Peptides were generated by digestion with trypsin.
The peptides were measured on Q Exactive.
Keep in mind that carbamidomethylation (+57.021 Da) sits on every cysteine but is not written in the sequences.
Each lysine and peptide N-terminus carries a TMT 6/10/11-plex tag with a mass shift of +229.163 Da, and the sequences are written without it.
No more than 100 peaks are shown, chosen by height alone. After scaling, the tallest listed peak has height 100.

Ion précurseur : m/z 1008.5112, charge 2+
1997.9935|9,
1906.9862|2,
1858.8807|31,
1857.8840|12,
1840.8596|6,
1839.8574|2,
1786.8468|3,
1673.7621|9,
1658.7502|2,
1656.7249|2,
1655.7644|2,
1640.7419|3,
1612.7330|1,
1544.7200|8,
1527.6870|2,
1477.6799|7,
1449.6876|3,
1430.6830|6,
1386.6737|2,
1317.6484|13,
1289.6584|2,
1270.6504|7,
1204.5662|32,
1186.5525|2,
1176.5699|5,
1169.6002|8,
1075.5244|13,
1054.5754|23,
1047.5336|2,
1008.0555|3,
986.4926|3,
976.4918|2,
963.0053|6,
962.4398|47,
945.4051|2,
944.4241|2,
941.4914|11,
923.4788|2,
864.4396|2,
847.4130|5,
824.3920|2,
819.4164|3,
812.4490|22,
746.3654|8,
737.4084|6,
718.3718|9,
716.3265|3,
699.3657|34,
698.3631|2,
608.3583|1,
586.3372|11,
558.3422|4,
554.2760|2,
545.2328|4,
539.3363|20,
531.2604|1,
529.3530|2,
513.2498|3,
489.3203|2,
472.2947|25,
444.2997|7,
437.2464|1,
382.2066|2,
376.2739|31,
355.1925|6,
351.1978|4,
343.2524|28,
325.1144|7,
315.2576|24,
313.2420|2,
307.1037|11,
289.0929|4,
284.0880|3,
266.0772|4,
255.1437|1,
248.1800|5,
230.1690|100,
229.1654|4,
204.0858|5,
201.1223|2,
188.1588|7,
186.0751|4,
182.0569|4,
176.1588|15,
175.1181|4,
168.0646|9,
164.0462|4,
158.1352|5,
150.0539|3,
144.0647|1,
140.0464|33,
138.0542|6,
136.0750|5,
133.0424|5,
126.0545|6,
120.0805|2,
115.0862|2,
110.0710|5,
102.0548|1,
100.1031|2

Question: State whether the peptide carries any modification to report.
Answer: No.

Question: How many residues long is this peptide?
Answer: A total of 12 residues.

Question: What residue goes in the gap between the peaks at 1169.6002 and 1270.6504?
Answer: The interval measures 101.0502 and matches threonine (T), residue mass 101.0477.

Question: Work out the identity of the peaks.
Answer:
376.2739: y1
539.3363: y2
699.3657: y3
812.4490: y4
941.4914: y5
1054.5754: y6
1169.6002: y7
1270.6504: y8
1430.6830: y9
1544.7200: y10
1673.7621: y11
343.2524: b1
472.2947: b2
586.3372: b3
746.3654: b4
847.4130: b5
962.4398: b6
1075.5244: b7
1204.5662: b8
1317.6484: b9
1477.6799: b10
1640.7419: b11
923.4788: y5-H2O
1527.6870: y10-NH3
1655.7644: y11-H2O
1656.7249: y11-NH3
944.4241: b6-H2O
945.4051: b6-NH3
1186.5525: b8-H2O
315.2576: a1
444.2997: a2
558.3422: a3
718.3718: a4
819.4164: a5
1047.5336: a7
1176.5699: a8
1289.6584: a9
1449.6876: a10
102.0548: imm E
133.0424: imm C(cam)
136.0750: imm Y
230.1690: intact tag

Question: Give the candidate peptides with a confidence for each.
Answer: IENCTDLEICYK
ID confidence: confident, 99%
Other possibilities: none close

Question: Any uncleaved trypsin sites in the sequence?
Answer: No site was missed.

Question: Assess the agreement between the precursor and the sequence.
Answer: The mass error is -1.5 ppm, as the calculated m/z is 1008.5127.

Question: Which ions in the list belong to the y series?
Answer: y1, y2, y3, y4, y5, y6, y7, y8, y9, y10 and y11.

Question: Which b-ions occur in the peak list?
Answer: b1, b2, b3, b4, b5, b6, b7, b8, b9, b10 and b11.